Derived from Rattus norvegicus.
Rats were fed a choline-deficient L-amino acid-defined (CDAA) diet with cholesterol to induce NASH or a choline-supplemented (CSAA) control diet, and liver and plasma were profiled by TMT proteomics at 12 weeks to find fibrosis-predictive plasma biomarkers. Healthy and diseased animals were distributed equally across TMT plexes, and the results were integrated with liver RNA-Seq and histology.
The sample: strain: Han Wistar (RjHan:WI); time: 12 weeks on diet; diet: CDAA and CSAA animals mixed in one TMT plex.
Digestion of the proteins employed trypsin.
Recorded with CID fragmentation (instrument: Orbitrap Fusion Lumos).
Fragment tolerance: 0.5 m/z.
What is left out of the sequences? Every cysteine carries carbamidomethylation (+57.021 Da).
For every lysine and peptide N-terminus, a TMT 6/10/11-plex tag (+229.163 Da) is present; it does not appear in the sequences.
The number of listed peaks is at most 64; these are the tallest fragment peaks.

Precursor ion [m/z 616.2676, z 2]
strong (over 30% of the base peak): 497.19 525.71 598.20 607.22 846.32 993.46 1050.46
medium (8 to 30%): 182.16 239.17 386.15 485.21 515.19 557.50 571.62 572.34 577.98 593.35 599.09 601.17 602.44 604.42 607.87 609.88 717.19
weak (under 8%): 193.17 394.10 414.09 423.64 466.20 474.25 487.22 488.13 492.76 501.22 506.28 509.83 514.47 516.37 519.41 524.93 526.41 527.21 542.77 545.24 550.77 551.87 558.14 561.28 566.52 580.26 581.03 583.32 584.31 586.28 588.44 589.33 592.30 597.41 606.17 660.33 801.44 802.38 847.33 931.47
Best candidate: ADDADEFGY
Est. probability: 0.99
Modifications: only the fixed ones | Molecular formula: C51[13C]4H75N10[15N]O21 | Monoisotopic mass: 1230.5244 Da | Precursor error: -3.0 ppm | Matched intensity: 43% | Backbone bonds with an ion: 6 of 8 | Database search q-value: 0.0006 | Order taken from the database: D2-A4
Fragment ions: 182.16 -> y1, 239.17 -> y2, 386.15 -> y3, 515.19 -> y4, 931.47 -> y8, 602.44 -> b4, 717.19 -> b5, 846.32 -> b6, 993.46 -> b7, 1050.46 -> b8, 607.22 -> prec-H2O++, 847.33 -> b6 isotope